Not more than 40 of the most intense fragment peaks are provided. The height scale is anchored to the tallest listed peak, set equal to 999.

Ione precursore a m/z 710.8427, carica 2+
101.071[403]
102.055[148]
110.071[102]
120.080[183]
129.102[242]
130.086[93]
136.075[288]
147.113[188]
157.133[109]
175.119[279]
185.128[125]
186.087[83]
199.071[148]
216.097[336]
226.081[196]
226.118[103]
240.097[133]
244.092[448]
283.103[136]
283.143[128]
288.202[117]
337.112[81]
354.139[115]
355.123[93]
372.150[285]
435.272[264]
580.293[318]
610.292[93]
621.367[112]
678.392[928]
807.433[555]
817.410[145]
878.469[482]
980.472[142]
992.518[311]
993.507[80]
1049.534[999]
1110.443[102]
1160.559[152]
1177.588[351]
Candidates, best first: {"NEQGNAEGSVFLR": "almost certain, 99%"}
Formula: C59H93N19O22
Precursor mass error: -2.4 ppm
Matched intensity: 75%
Bond coverage: 10 of 12
Assignments:
101.071[403] (immonium Q)
102.055[148] (immonium E)
110.071[102] (n/a)
120.080[183] (immonium F)
129.102[242] (n/a)
130.086[93] (n/a)
136.075[288] (n/a)
147.113[188] (n/a)
157.133[109] (n/a)
175.119[279] (y1)
185.128[125] (n/a)
186.087[83] (internal QG)
199.071[148] (n/a)
216.097[336] (a2)
226.081[196] (b2-H2O)
226.118[103] (n/a)
240.097[133] (n/a)
244.092[448] (b2)
283.103[136] (n/a)
283.143[128] (n/a)
288.202[117] (y2)
337.112[81] (n/a)
354.139[115] (b3-H2O)
355.123[93] (b3-NH3)
372.150[285] (b3)
435.272[264] (y3)
580.293[318] (y11-H2O++)
610.292[93] (n/a)
621.367[112] (y5)
678.392[928] (y6)
807.433[555] (y7)
817.410[145] (n/a)
878.469[482] (y8)
980.472[142] (n/a)
992.518[311] (y9)
993.507[80] (n/a)
1049.534[999] (y10)
1110.443[102] (n/a)
1160.559[152] (y11-NH3)
1177.588[351] (y11)

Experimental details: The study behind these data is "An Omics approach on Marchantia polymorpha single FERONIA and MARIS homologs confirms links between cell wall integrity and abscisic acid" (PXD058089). The specimen is from Marchantia polymorpha. Recorded for this sample: run type: fraction series; material: thallus with rhizoids; pooled conditions: Tak-1, Tak-2, Mpfer-1, Mpmri-1; extract: strong cation exchange fractionation; fraction: SCX fraction 7. Digestion of the proteins employed trypsin. Instrument used: Q Exactive Plus. Fragmentation used: HCD.